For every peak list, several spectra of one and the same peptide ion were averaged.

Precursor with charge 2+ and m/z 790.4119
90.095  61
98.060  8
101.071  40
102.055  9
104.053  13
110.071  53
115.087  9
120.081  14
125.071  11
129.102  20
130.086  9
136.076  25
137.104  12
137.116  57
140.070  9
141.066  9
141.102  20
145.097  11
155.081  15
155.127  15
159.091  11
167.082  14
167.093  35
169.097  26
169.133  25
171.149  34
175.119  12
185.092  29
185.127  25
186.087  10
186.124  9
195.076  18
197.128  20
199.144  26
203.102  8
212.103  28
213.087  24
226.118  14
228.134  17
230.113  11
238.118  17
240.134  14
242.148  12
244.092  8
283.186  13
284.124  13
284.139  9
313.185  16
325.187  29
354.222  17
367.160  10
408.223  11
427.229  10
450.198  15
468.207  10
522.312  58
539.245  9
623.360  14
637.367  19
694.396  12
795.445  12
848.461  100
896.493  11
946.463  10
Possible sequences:
* QTASPAQTTATPAAGAK(+8): 0.99
Modifications: a heavy SILAC label on K17 | Elemental formula: C59[13C]6H110N18[15N]2O25 | Monoisotopic mass: 1578.8093 Da | Bonds covered: 9 of 16 | Residues whose order the peaks leave open: Q1-T2, A3-Q7, P12-A13, G15-A16
Fragment matches: 155.127 (y1), 283.186 (y3), 354.222 (y4), 522.312 (y6), 623.360 (y7), 694.396 (y8), 795.445 (y9), 896.493 (y10), 230.113 (b2), 137.116 (y1-H2O), 212.103 (b2-H2O), 213.087 (b2-NH3), 284.124 (b3-NH3), 468.207 (b5-NH3), 539.245 (b6-NH3), 101.071 (a1), 240.134 (internal PAA)

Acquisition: Organism(s): Escherichia coli. The fragmentation method was HCD.